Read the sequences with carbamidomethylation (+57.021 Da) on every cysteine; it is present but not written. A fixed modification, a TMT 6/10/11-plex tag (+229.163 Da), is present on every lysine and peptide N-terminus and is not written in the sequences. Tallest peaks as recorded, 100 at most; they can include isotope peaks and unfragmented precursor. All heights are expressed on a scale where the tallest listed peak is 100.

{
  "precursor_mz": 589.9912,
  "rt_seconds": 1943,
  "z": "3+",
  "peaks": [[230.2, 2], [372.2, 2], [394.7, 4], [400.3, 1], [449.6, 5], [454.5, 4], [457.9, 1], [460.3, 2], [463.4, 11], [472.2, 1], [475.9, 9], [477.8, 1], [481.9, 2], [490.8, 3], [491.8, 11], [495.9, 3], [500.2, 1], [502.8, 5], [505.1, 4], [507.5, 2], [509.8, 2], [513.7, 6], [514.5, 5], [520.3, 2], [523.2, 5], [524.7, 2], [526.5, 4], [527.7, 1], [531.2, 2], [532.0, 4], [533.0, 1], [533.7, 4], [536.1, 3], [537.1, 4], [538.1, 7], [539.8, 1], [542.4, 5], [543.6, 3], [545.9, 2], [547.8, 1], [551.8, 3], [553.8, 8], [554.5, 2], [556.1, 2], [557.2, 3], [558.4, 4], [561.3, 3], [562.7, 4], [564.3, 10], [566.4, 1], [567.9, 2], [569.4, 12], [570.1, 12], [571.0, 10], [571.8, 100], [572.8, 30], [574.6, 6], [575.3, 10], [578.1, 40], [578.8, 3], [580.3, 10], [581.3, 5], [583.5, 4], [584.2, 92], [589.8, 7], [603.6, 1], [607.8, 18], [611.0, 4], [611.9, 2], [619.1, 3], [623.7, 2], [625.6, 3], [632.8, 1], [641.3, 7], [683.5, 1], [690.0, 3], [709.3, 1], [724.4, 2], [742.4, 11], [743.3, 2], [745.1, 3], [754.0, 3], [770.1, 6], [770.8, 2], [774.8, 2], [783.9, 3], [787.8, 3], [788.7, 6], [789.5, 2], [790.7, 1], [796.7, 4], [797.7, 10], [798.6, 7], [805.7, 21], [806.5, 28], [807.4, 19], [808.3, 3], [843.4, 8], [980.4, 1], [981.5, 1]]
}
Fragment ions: 641.3 y5; 742.4 y6 +T; 843.4 y7 +T; 490.8 y8++ +H; 463.4 b4++; 564.3 b6++ +TT; 797.7 b10++; 584.2 precursor-H2O+++; 743.3 y6 M+1
Putative peptide: SKNHTTHNQSR 99%
Modified residues: only the fixed ones | Precursor mass error: -1.4 ppm | Share of listed intensity explained: 21% | Backbone bonds with an ion: 5 of 10 | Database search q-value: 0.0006 | Precursor neutral mass: 1766.952 Da

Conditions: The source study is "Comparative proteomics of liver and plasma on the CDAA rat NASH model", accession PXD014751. Derived from Rattus norvegicus. Digestion: trypsin. Mass spectrometer Orbitrap Fusion Lumos, fragmentation CID. Fragments were measured at unit resolution, so match them within 0.5 m/z.